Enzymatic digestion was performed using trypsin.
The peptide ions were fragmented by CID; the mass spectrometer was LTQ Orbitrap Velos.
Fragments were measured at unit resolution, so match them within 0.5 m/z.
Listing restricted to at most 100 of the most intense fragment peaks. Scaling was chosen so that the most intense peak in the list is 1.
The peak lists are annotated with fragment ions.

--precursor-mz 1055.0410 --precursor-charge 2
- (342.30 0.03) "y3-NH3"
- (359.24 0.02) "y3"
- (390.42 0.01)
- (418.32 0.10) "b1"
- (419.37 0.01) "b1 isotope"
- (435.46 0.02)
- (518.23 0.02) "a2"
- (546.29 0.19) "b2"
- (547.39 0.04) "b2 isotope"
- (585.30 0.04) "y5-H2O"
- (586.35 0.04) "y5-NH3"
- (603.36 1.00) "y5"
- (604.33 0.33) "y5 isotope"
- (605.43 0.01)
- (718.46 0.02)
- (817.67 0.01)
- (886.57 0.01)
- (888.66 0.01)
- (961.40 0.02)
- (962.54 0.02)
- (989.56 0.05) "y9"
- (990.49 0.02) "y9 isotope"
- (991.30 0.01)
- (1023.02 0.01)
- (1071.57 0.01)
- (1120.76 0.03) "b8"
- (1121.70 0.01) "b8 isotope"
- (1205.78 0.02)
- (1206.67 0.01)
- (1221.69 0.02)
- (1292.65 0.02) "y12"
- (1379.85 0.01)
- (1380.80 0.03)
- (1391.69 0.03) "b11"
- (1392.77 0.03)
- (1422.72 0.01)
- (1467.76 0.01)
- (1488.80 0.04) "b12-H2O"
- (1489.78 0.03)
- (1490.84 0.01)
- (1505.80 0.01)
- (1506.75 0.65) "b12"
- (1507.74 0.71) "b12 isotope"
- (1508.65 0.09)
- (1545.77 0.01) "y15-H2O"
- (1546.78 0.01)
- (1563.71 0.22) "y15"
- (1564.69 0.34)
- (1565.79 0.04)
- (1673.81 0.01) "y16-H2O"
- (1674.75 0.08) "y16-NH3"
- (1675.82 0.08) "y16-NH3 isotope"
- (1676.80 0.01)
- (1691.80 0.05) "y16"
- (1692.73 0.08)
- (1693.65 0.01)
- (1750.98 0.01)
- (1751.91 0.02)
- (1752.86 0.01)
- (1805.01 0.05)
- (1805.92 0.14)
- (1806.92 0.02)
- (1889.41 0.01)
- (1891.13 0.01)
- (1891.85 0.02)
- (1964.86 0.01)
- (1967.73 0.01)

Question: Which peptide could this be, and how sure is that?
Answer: (+304.21)-LQPSSSSETGLDPFPSR
Confidence in the match: 99%

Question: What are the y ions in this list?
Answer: y3, y5, y9, y12, y15 and y16.

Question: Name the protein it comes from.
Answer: Ataxin 2-like (Atxn2l, A0A0G2JYE0, Rattus norvegicus), residues 551 to 567; number of other genes with the same peptide: 1.

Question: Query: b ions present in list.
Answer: b1, b2, b8, b11 and b12.

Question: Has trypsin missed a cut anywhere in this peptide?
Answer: No site was missed.